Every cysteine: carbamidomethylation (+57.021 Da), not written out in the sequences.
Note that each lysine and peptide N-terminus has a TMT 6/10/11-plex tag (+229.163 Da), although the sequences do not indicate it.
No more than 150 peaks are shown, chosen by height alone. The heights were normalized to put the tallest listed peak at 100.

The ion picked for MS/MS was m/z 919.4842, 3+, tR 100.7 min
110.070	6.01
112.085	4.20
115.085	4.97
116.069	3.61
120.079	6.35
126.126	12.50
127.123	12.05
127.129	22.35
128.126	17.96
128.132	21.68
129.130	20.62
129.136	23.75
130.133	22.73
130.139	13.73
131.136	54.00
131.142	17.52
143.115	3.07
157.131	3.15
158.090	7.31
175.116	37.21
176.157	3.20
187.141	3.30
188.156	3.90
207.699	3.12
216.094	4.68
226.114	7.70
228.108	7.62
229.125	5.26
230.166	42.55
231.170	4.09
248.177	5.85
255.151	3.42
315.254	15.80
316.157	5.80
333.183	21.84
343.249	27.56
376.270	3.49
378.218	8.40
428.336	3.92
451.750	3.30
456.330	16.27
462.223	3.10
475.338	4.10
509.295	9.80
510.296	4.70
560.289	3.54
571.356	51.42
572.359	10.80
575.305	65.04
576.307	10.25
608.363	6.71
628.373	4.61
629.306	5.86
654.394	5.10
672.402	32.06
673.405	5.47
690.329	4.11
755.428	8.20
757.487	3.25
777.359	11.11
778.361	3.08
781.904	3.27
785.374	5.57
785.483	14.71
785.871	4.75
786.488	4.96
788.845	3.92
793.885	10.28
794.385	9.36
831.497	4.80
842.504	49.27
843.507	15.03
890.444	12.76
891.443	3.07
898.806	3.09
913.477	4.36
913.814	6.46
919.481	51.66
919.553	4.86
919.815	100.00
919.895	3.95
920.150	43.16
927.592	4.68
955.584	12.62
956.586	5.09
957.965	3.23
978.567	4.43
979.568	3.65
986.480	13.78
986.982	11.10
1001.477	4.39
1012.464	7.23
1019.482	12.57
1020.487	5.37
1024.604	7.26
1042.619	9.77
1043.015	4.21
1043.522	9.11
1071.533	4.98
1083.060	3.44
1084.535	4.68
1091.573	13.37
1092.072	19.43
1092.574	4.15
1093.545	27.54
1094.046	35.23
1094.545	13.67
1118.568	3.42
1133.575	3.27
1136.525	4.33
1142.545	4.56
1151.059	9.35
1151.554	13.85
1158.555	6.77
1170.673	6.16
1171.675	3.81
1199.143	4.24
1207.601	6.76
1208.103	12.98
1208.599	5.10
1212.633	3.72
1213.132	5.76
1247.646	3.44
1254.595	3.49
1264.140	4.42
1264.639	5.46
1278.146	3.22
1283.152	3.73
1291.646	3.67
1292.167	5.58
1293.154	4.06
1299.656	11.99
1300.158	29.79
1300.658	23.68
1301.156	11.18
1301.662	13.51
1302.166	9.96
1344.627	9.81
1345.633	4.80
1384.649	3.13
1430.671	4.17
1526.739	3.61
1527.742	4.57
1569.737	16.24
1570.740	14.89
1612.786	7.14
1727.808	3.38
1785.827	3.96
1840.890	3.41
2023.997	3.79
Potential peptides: {"LLDTIGISQPQWRELSDLESAR": "99%"}
Calculated monoisotopic mass: 2755.4707 Da
Intensity explained: 79%
Bonds covered: 17 of 21
From protein: Multifunctional protein CAD (Cad, B2RQC6)
Residues: 1054-1075
Organism: Mus musculus
Fragment assignments: 112.09 (imm R-NH3) | 126.13 (reporter) | 127.12 (reporter) | 127.13 (reporter) | 128.13 (reporter) | 128.13 (reporter) | 129.13 (reporter) | 129.14 (reporter) | 130.13 (reporter) | 130.14 (reporter) | 131.14 (reporter) | 131.14 (reporter) | 158.09 (y1-NH3+) | 175.12 (y1+) | 216.09 (internal SQ) | 226.11 (internal QP) | 229.13 (y2-NH3+) | 230.17 (whole tag) | 231.17 (whole tag 13C) | 315.25 (a1+) | 316.16 (y3-NH3+) | 333.18 (y3+) | 343.25 (b1+) | 428.34 (a2+) | 456.33 (b2+) | 462.22 (y4+) | 571.36 (b3+) | 572.36 (b3+ 13C) | 575.31 (y5+) | 576.31 (y5+ 13C) | 654.39 (b4-H2O+) | 672.40 (b4+) | 673.41 (b4+ 13C) | 690.33 (y6+) | 757.49 (a5+) | 777.36 (y7+) | 778.36 (y7+ 13C) | 785.37 (y13-NH3++) | 785.48 (b5+) | 785.87 (y13-NH3++ 13C) | 786.49 (b5+ 13C) | 793.89 (y13++) | 794.39 (y13++ 13C) | 842.50 (b6+) | 843.51 (b6+ 13C) | 890.44 (y8+) | 891.44 (y8+ 13C) | 913.48 (p-H2O+++) | 913.81 (p-H2O+++ 13C) | 919.48 (p+++) | 919.82 (p+++ 13C) | 920.15 (p+++ 13C2) | 927.59 (a7+) | 955.58 (b7+) | 956.59 (b7+ 13C) | 957.97 (y16++) | 986.48 (y17++) | 986.98 (y17++ 13C) | 1001.48 (y9-H2O+) | 1019.48 (y9+) | 1020.49 (y9+ 13C) | 1024.60 (b8-H2O+) | 1042.62 (b8+) | 1043.02 (y18++) | 1043.52 (y18++ 13C) | 1083.06 (b17-NH3++) | 1084.54 (y19-H2O++) | 1091.57 (b17++) | 1092.07 (b17++ 13C) | 1092.57 (b17++ 13C2) | 1093.55 (y19++) | 1094.05 (y19++ 13C) | 1094.55 (y19++ 13C2) | 1142.55 (y20-NH3++) | 1151.06 (y20++) | 1151.55 (y20++ 13C) | 1158.56 (y10-NH3+) | 1170.67 (b9+) | 1171.68 (b9+ 13C) | 1207.60 (y21++) | 1208.10 (y21++ 13C) | 1208.60 (y21++ 13C2) | 1212.63 (b19++) | 1213.13 (b19++ 13C) | 1283.15 (b21-NH3++) | 1344.63 (y11-NH3+) | 1345.63 (y11-NH3+ 13C) | 1569.74 (y13-NH3+) | 1570.74 (y13-NH3+ 13C)

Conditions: In terms of species, the sample is from Mus musculus. The enzyme used for digestion was trypsin. MS/MS on Orbitrap Exploris 240, fragmentation by HCD.